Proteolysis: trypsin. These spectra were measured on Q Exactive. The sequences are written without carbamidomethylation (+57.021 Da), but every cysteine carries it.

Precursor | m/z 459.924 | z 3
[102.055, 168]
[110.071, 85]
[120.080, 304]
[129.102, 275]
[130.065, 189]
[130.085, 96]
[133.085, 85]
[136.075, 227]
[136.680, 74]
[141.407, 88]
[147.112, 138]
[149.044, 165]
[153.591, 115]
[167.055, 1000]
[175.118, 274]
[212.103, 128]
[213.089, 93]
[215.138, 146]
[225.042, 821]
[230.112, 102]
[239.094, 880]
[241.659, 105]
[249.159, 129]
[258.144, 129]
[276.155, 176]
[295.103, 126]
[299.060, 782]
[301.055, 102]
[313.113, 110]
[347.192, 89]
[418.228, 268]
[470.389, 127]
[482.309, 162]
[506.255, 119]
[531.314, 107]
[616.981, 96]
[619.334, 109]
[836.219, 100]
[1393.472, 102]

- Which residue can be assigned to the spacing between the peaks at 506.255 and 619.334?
  It works out to 113.079, which fits leucine or isoleucine (L/I) (residue mass 113.084).

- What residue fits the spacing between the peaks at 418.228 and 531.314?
  The separation is 113.086, consistent with leucine or isoleucine (L/I) at residue mass 113.084.

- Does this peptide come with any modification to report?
  No reportable modification.

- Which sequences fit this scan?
  YLQTLVEIAAEK, confident, 99%

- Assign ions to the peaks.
  147.112 y1
276.155 y2
347.192 y3
418.228 y4
531.314 y5
506.255 b4
619.334 b5
129.102 y1-H2O
130.085 y1-NH3
258.144 y2-H2O
249.159 a2
102.055 immonium E
136.075 immonium Y

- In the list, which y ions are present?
  y1, y2, y3, y4 and y5.